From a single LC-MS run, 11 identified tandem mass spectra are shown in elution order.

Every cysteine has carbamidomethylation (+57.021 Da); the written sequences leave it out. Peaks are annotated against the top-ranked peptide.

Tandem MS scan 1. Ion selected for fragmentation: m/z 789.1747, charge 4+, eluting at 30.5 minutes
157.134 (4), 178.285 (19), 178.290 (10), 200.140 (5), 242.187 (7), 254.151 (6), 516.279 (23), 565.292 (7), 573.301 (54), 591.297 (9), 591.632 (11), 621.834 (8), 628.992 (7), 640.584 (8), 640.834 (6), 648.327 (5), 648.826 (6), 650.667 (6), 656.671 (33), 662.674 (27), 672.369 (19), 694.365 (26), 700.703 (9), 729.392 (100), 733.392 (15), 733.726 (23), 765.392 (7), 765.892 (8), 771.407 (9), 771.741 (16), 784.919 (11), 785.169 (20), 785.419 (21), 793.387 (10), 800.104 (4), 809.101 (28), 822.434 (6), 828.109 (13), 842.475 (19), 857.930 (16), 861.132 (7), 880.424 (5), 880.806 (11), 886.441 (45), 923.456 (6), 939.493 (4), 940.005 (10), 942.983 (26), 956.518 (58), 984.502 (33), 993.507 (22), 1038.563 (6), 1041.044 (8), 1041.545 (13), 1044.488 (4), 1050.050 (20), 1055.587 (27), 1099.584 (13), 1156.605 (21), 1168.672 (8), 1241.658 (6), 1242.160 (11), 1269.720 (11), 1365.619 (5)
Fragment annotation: 516.279 [y(5)], 573.301 [y(6) +G], 672.369 [y(7) +V], 729.392 [y(8) +G], 842.475 [y(9) +I], 956.518 [y(10) +N], 1055.587 [y(11) +V], 1168.672 [y(12) +L], 1269.720 [y(13) +T], 565.292 [b(9)^2], 621.834 [b(10)^2 +I], 765.392 [b(13)^2 +TAD], 857.930 [b(15)^2 +GQ], 886.441 [b(16)^2 +G], 591.297 [b(16)^3], 942.983 [b(17)^2 +I], 628.992 [b(17)^3], 993.507 [b(18)^2 +T], 662.674 [b(18)^3], 1050.050 [b(19)^2 +L], 1099.584 [b(20)^2 +V], 733.392 [b(20)^3], 1156.605 [b(21)^2 +N], 771.407 [b(21)^3], 809.101 [b(22)^3 +I], 1241.658 [b(23)^2 +G], 828.109 [b(23)^3], 861.132 [b(24)^3 +V], 200.140 [y(2)-H2O], 939.493 [y(10)-NH3], 1038.563 [y(11)-NH3], 984.502 [b(18)-H2O^2], 1041.044 [b(19)-H2O^2], 1041.545 [b(19)-NH3^2], 784.919 [precursor-NH3^4], 254.151 [internal VGP], 591.632 [b(16)^3 M+1], 733.726 [b(20)^3 M+1], 765.892 [b(13)^2 M+1], 771.741 [b(21)^3 M+1], 785.169 [precursor-NH3^4 M+1], 785.419 [precursor-NH3^4 M+2], 1242.160 [b(23)^2 M+1]
Best candidate: KHQMPAWHLITADGQGITLVNIGVGPSNAK
Estimated probability: 90%
Source protein: AMP nucleosidase (amn, P0AE13) | Organism: Escherichia coli

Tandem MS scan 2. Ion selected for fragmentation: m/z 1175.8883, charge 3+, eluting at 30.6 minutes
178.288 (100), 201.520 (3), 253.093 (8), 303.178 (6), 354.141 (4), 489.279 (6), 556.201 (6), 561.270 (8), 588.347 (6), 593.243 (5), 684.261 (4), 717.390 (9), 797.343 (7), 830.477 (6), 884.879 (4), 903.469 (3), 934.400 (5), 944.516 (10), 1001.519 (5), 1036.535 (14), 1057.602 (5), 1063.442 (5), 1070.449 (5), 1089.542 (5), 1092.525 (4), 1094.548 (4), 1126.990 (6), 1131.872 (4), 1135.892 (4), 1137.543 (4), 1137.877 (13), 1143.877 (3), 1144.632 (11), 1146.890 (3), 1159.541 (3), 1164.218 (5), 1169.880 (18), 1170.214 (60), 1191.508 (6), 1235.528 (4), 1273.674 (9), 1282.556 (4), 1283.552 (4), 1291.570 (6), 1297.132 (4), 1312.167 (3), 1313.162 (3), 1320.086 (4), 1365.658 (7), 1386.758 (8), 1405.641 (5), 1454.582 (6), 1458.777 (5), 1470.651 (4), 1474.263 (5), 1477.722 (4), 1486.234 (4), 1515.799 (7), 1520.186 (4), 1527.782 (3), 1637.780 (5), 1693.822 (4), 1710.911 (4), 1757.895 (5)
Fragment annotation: 303.178 [y(3) +AGR], 489.279 [y(5) +SV], 588.347 [y(6) +V], 717.390 [y(7) +E], 830.477 [y(8) +I], 944.516 [y(9) +N], 1057.602 [y(10) +L], 1144.632 [y(11) +S], 1273.674 [y(12) +E], 1386.758 [y(13) +L], 1515.799 [y(14) +E], 1757.895 [y(16) +NQ], 1036.535 [y(19)^2 +AKD], 1137.543 [y(30)^3], 253.093 [b(2) +DH], 354.141 [b(3) +T], 556.201 [b(5) +SD], 684.261 [b(6) +Q], 797.343 [b(7) +L], 934.400 [b(8) +H], 1063.442 [b(9) +E], 1454.582 [b(12) +EFD], 884.879 [b(15)^2 +AKD], 1070.449 [b(18)^2 +NQE], 1126.990 [b(19)^2 +L], 1191.508 [b(20)^2 +E], 1291.570 [b(22)^2 +SL], 1282.556 [b(22)-H2O^2], 1169.880 [precursor-H2O^3], 1170.214 [precursor-NH3^3], 1137.877 [y(30)^3 M+1]
Best candidate: DHTSDQLHEEFDAKDNQELESLNIEVSVAGR
Estimated probability: 99%
Source protein: Lysine--tRNA ligase, heat inducible (lysU, P0A8N6) | Organism: Escherichia coli

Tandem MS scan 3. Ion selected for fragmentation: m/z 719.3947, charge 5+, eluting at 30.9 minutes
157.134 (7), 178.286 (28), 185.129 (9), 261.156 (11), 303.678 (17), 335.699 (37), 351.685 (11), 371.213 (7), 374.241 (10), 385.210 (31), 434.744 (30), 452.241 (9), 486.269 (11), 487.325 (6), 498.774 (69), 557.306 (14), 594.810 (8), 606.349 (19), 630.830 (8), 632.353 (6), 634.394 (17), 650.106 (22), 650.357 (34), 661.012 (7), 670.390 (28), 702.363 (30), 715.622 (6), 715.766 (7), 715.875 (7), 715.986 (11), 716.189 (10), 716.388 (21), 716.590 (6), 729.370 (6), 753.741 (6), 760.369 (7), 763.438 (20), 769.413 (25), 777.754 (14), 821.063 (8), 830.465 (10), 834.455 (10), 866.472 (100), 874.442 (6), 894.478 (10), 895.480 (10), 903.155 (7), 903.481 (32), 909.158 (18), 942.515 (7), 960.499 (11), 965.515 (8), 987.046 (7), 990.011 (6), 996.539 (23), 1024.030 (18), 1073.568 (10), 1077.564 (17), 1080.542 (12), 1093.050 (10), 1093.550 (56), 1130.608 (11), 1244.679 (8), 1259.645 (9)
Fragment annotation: 1244.679 [y(12)], 1024.030 [y(20)^2], 1073.568 [y(21)^2 +V], 753.741 [y(22)^3 +L], 866.472 [y(26)^3], 909.158 [y(27)^3 +Q], 606.349 [b(5)], 303.678 [b(5)^2], 769.413 [b(6) +Y], 385.210 [b(6)^2], 434.744 [b(7)^2 +V], 996.539 [b(8) +Q], 498.774 [b(8)^2], 632.353 [b(11)^2 +PGL], 1130.608 [y(11)-NH3], 715.986 [precursor-NH3^5], 716.189 [precursor-NH3^5 M+1], 716.388 [precursor-NH3^5 M+2], 716.590 [precursor-NH3^5 M+3]
Best candidate: RHALQYVQPGLALVGDAAHTIHPLAGQGVNLGYR
Estimated probability: 90%
Source protein: 3-demethoxyubiquinol 3-hydroxylase (ubiF, P75728) | Organism: Escherichia coli

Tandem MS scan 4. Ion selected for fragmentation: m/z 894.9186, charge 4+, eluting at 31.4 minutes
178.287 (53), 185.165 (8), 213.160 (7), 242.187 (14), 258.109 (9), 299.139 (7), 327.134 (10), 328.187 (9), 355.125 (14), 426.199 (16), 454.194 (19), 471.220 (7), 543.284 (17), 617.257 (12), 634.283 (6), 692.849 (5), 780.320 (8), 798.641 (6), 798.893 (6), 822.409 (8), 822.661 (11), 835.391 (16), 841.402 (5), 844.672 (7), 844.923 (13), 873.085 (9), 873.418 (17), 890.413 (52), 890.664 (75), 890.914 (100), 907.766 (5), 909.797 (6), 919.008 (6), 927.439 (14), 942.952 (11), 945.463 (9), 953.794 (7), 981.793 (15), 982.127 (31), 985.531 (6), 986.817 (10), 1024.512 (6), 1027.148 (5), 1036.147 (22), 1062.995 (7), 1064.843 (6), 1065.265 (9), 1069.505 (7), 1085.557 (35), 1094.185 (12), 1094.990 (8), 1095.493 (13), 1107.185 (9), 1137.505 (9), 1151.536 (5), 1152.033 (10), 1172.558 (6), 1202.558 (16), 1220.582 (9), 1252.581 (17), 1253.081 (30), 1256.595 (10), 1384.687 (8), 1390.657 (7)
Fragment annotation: 1085.557 [y(10)], 543.284 [y(10)^2], 1384.687 [y(13) +PAM], 692.849 [y(13)^2], 1094.990 [y(19)^2], 1151.536 [y(20)^2 +L], 1252.581 [y(22)^2 +TT], 835.391 [y(22)^3], 873.085 [y(23)^3 +I], 1390.657 [y(24)^2 +Y], 927.439 [y(24)^3], 981.793 [y(25)^3 +Y], 1036.147 [y(26)^3 +Y], 1107.185 [y(28)^3 +NV], 258.109 [b(2) +QE], 471.220 [b(4) +NV], 634.283 [b(5) +Y], 1062.995 [y(19)-CH4SO^2], 1220.582 [y(22)-CH4SO^2], 355.125 [b(3)-NH3], 454.194 [b(4)-NH3], 617.257 [b(5)-NH3], 780.320 [b(6)-NH3], 890.413 [precursor-H2O^4], 890.664 [precursor-NH3^4], 299.139 [internal YY-CO], 327.134 [internal YY], 873.418 [y(23)^3 M+1], 890.914 [precursor-NH3^4 M+1], 982.127 [y(25)^3 M+1], 1095.493 [y(19)^2 M+1], 1152.033 [y(20)^2 M+1], 1253.081 [y(22)^2 M+1]
Best candidate: QENVYYYITTLNENYHM[+15.9949]PAMPEGAEEGIRK
Estimated probability: 90%
Source protein: Pyruvate dehydrogenase E1 component (aceE, P0AFG9) | Organism: Escherichia coli

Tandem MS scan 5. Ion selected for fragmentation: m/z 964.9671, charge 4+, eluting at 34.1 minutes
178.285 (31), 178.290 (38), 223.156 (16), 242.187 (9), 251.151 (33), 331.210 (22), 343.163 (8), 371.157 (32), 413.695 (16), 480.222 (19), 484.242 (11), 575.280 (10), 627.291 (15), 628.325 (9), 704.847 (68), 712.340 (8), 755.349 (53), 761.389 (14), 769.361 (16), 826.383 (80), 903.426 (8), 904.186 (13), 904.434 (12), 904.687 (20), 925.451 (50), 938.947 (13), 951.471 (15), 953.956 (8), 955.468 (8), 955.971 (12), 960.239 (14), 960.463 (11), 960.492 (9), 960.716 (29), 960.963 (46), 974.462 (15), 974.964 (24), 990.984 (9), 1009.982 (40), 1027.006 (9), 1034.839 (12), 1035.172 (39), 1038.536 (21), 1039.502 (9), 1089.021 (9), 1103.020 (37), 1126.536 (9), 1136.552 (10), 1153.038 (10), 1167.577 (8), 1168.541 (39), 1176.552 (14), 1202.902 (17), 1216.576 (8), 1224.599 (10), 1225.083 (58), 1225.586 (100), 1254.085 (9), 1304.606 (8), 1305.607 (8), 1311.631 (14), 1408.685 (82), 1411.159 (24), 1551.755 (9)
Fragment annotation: 331.210 [y(3) +VGR], 575.280 [y(5) +ED], 712.340 [y(6) +H], 769.361 [y(7) +G], 826.383 [y(8) +G], 413.695 [y(8)^2], 925.451 [y(9) +V], 1038.536 [y(10) +L], 1167.577 [y(11) +E], 1224.599 [y(12) +G], 1311.631 [y(13) +S], 1408.685 [y(14) +P], 704.847 [y(14)^2], 761.389 [y(15)^2 +L], 955.468 [y(18)^2 +AWM], 990.984 [y(19)^2 +A], 1254.085 [y(24)^2], 1304.606 [y(25)^2 +T], 1551.755 [y(30)^2], 1034.839 [y(30)^3], 1126.536 [y(32)^3 +FQ], 1202.902 [y(34)^3 +ND], 251.151 [b(2) +HL], 480.222 [b(4) +ND], 627.291 [b(5) +F], 755.349 [b(6) +Q], 951.471 [b(8) +PV], 1136.552 [b(10) +GQ], 903.426 [b(16)^2], 938.947 [b(17)^2 +A], 974.462 [b(18)^2 +A], 1009.982 [b(19)^2 +A], 1103.020 [b(20)^2 +W], 1168.541 [b(21)^2 +M], 1225.083 [b(22)^2 +L], 1216.576 [b(22)-NH3^2], 223.156 [a(2)], 960.463 [precursor-H2O^4], 960.716 [precursor-NH3^4], 343.163 [internal LND], 371.157 [internal PSGE], 484.242 [internal PSGEL], 955.971 [y(18)^2 M+1], 960.963 [precursor-NH3^4 M+1], 974.964 [b(18)^2 M+1], 1035.172 [y(30)^3 M+1], 1225.586 [b(22)^2 M+1]
Best candidate: HLNDFQPVGQLTGCTHAAAWMLPSGELVGGHEDVGR
Estimated probability: 99%
Source protein: Sulfur carrier protein FdhD (fdhD, Q8X8B5) | Organism: Escherichia coli

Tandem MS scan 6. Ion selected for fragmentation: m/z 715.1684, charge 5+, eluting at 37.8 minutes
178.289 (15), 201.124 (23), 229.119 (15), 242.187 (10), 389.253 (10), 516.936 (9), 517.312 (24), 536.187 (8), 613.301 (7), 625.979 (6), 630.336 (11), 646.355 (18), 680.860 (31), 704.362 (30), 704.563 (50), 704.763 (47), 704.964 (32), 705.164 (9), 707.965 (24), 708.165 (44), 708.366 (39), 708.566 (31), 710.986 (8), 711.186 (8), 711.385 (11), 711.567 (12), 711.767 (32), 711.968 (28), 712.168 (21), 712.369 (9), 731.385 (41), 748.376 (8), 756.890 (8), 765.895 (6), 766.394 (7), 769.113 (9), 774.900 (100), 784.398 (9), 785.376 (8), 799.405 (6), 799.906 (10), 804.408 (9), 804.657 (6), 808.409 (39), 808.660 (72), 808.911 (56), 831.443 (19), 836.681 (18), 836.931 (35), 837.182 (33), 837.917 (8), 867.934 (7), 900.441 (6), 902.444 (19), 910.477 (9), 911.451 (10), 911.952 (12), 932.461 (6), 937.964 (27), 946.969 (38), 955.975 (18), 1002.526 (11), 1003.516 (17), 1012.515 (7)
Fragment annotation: 389.253 [y(3) +ITR], 517.312 [y(4) +Q], 646.355 [y(5) +E], 1002.526 [y(8) +DQL], 630.336 [y(10)^2 +EK], 680.860 [y(11)^2 +T], 731.385 [y(12)^2 +T], 774.900 [y(13)^2 +S], 516.936 [y(13)^3], 831.443 [y(14)^2 +L], 910.477 [y(16)^2 +SA], 1003.516 [y(17)^2 +W], 229.119 [b(2) +EV], 955.975 [b(16)^2], 1012.515 [b(17)^2 +L], 704.362 [b(18)^3 +S], 765.895 [y(13)-H2O^2], 766.394 [y(13)-NH3^2], 784.398 [b(7)-NH3], 867.934 [b(14)-H2O^2], 911.451 [b(15)-H2O^2], 946.969 [b(16)-H2O^2], 201.124 [a(2)], 711.567 [precursor-H2O^5], 711.767 [precursor-NH3^5], 711.968 [precursor-NH3^5 M+1], 712.168 [precursor-NH3^5 M+2], 712.369 [precursor-NH3^5 M+3], 911.952 [b(15)-H2O^2 M+1]
Best candidate: EVLPPQHNCLHQLWSALSTTEKDQLEQITR
Estimated probability: 90%
Source protein: Transcriptional repressor MprA (mprA, P0ACS1) | Organism: Escherichia coli

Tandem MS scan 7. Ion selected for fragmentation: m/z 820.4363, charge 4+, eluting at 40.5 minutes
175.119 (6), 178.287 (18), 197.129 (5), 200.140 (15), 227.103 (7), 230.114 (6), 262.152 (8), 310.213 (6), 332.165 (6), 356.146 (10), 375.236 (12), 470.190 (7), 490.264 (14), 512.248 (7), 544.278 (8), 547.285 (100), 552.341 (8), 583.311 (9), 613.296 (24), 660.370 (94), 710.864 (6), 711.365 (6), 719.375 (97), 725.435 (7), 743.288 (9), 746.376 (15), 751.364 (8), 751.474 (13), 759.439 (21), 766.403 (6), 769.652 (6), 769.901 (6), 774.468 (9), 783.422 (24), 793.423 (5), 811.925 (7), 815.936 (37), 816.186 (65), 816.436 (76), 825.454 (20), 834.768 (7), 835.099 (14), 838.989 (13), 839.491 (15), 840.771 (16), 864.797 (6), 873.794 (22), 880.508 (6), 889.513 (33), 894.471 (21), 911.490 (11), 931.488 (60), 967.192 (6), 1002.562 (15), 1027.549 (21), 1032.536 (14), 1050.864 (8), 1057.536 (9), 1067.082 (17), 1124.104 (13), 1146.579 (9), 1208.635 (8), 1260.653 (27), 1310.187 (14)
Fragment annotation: 175.119 [y(1) +R], 262.152 [y(2) +S], 375.236 [y(3) +L], 490.264 [y(4) +D], 547.285 [y(5) +G], 660.370 [y(6) +I], 759.439 [y(7) +V], 931.488 [y(9) +GD], 1032.536 [y(10) +T], 1146.579 [y(11) +N], 751.364 [y(14)^2 +PEE], 200.140 [b(2) +AK], 751.474 [b(7)], 774.468 [b(14)^2], 838.989 [b(15)^2 +E], 889.513 [b(16)^2 +T], 1002.562 [b(18)^2 +PE], 1067.082 [b(19)^2 +E], 1124.104 [b(20)^2 +N], 783.422 [b(21)^3 +T], 1260.653 [b(23)^2 +GD], 840.771 [b(23)^3], 1310.187 [b(24)^2 +V], 873.794 [b(24)^3], 911.490 [b(25)^3 +I], 880.508 [b(16)-H2O^2], 815.936 [precursor-H2O^4], 816.186 [precursor-NH3^4], 197.129 [internal PV], 227.103 [internal EP], 310.213 [internal PVL], 356.146 [internal PEE], 470.190 [internal PEEN], 552.341 [internal PVLLE], 816.436 [precursor-NH3^4 M+1], 839.491 [b(15)^2 M+1]
Best candidate: AKPVLLEPIMKVEVETPEENTGDVIGDLSR
Estimated probability: 99%
Source protein: Elongation factor G (fusA, P0A6N0) | Organism: Escherichia coli

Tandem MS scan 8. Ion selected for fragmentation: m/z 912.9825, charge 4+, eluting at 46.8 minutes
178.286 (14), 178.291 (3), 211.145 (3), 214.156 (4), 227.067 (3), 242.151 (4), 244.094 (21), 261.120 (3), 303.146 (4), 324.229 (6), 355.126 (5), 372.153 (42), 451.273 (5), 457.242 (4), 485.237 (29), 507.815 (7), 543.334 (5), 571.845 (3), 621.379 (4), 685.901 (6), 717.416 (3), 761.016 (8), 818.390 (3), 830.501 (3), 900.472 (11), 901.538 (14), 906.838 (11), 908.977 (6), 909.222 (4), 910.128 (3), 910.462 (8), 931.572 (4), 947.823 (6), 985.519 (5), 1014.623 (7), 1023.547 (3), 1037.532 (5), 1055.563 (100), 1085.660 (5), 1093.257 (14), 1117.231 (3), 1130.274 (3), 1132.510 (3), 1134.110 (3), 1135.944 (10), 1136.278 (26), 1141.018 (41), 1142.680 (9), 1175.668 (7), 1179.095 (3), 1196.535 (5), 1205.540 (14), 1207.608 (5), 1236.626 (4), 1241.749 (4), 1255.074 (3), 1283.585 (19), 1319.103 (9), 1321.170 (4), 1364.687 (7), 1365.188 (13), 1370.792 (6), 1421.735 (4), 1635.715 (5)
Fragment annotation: 900.472 [y(7)], 1037.532 [y(8) +H], 1236.626 [y(10) +AQ], 1179.095 [y(20)^2], 1207.608 [y(21)^2 +G], 1321.170 [y(24)^2 +GGI], 1364.687 [y(25)^2 +S], 910.128 [y(25)^3], 947.823 [y(26)^3 +I], 985.519 [y(27)^3 +L], 1055.563 [y(29)^3 +PL], 1093.257 [y(30)^3 +I], 1135.944 [y(31)^3 +Q], 244.094 [b(2) +DQ], 372.153 [b(3) +Q], 485.237 [b(4) +I], 227.067 [b(2)-NH3], 355.126 [b(3)-NH3], 457.242 [a(4)], 211.145 [internal IP], 214.156 [internal QI-CO], 242.151 [internal QI], 324.229 [internal IPL], 910.462 [y(25)^3 M+1], 1136.278 [y(31)^3 M+1], 1365.188 [y(25)^2 M+1]
Best candidate: DQQIPLLISGGIGHSTTFLYSAIAQHPHYNTIR
Estimated probability: 90%
Source protein: Protein YdcF (ydcF, P34209) | Organism: Escherichia coli

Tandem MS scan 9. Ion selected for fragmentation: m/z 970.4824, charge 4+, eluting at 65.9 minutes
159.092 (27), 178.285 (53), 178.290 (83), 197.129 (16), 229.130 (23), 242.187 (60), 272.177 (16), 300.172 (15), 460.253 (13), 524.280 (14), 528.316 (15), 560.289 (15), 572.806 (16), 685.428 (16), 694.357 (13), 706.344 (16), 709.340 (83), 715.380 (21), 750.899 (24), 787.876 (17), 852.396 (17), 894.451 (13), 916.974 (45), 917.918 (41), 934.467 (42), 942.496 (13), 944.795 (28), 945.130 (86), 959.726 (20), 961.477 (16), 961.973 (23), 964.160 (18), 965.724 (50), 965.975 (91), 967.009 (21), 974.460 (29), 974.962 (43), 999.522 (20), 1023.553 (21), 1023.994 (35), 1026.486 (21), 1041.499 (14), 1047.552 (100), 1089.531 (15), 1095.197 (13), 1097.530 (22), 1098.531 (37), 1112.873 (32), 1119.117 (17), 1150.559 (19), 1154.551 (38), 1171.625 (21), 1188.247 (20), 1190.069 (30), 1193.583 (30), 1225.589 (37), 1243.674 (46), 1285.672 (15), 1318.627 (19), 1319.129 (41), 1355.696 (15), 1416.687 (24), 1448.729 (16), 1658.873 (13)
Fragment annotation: 709.340 [y(6)], 1026.486 [y(9) +M[+15.9949]AV], 706.344 [y(14)^2], 787.876 [y(15)^2 +Y], 852.396 [y(16)^2 +E], 917.918 [y(17)^2 +M], 974.460 [y(18)^2 +L], 1023.994 [y(19)^2 +V], 1097.530 [y(20)^2 +F], 1154.551 [y(21)^2 +N], 1190.069 [y(22)^2 +A], 1225.589 [y(23)^2 +A], 1318.627 [y(24)^2 +W], 1416.687 [y(26)^2 +PV], 944.795 [y(26)^3], 934.467 [b(9)], 1047.552 [b(10) +I], 524.280 [b(10)^2], 572.806 [b(11)^2 +P], 1243.674 [b(12) +V], 715.380 [b(13)^2 +W], 750.899 [b(14)^2 +A], 916.974 [b(17)^2 +ANF], 1193.583 [y(23)-CH4SO^2], 965.975 [precursor-H2O^4], 197.129 [internal PV], 159.092 [imm. W], 945.130 [y(26)^3 M+1], 974.962 [y(18)^2 M+1], 1319.129 [y(24)^2 M+1]
Best candidate: AVHPLTGEEIPVWAANFVLMEYGTGAVM[+15.9949]AVPGHDQR
Estimated probability: 90%
Source protein: Leucine--tRNA ligase (leuS, Q8XBN8) | Organism: Escherichia coli

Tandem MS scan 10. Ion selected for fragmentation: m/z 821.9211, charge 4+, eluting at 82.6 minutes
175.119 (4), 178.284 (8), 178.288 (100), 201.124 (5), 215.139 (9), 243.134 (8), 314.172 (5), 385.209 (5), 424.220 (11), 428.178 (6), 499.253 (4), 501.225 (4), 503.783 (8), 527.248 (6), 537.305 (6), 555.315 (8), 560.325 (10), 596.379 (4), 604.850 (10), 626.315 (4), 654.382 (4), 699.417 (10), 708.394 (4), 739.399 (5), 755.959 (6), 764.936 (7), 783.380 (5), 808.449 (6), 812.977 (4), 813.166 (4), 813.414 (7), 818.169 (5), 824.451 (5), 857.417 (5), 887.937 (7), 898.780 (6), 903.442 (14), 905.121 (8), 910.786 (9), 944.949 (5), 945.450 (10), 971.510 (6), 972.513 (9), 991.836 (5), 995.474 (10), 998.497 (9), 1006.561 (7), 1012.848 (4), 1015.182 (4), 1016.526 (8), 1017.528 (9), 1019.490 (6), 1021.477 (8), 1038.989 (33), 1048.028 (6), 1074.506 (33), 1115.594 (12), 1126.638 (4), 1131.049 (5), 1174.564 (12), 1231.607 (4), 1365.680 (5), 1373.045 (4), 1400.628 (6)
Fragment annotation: 501.225 [y(4)], 944.949 [y(16)^2], 995.474 [y(17)^2 +T], 1038.989 [y(18)^2 +S], 1074.506 [y(19)^2 +A], 1131.049 [y(20)^2 +L], 1174.564 [y(21)^2 +S], 783.380 [y(21)^3], 1365.680 [y(25)^2], 910.786 [y(25)^3], 243.134 [b(2) +EL], 314.172 [b(3) +A], 385.209 [b(4) +A], 555.315 [b(6) +GL], 824.451 [b(9) +PTA], 424.220 [b(5)-H2O], 537.305 [b(6)-H2O], 1006.561 [b(11)-H2O], 215.139 [a(2)], 945.450 [y(16)^2 M+1]
Best candidate: ELAAGLPTAISLASTDQTFADDLQQLLHCGK
Estimated probability: 90%
Source protein: Glycerol-3-phosphate dehydrogenase [NAD(P)+] (gpsA, P0A6S9) | Organism: Escherichia coli

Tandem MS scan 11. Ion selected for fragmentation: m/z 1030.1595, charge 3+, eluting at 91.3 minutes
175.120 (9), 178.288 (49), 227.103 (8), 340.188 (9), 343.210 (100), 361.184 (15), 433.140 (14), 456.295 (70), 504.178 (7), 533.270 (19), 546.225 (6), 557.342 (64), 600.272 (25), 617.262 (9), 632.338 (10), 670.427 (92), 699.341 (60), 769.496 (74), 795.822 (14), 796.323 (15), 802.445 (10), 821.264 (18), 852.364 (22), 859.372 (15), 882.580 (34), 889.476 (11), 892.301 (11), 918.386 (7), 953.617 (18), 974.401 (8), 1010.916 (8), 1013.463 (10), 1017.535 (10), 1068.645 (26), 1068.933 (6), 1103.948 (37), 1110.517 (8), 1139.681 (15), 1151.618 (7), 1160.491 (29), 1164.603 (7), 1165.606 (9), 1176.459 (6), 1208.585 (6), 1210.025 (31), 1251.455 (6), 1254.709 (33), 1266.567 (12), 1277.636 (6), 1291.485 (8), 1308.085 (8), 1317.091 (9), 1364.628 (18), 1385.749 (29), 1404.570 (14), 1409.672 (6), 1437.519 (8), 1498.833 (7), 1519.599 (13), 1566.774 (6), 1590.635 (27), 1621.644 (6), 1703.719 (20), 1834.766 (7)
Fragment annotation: 175.120 [y(1) +R], 343.210 [y(3) +PA], 456.295 [y(4) +L], 557.342 [y(5) +T], 670.427 [y(6) +I], 769.496 [y(7) +V], 882.580 [y(8) +L], 953.617 [y(9) +A], 1068.645 [y(10) +D], 1139.681 [y(11) +A], 1254.709 [y(12) +D], 1385.749 [y(13) +M], 1498.833 [y(14) +L], 600.272 [b(5)], 699.341 [b(6) +V], 859.372 [b(7) +C], 974.401 [b(8) +D], 1176.459 [b(10) +SD], 1291.485 [b(11) +D], 1404.570 [b(12) +L], 1519.599 [b(13) +D], 1590.635 [b(14) +A], 1703.719 [b(15) +L], 1834.766 [b(16) +M], 227.103 [internal EP], 340.188 [internal PEL], 433.140 [internal MDAD]
Best candidate: MEPELVCDSDDLDALMDADALVITLPAR
Estimated probability: 99%
Source protein: Protein YeeZ (yeeZ, P0AD13) | Organism: Escherichia coli

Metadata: The specimen is from Escherichia coli. The sample: fraction: peptide SEC fraction 6. Digested with trypsin. Acquisition: HCD on Orbitrap Fusion Lumos.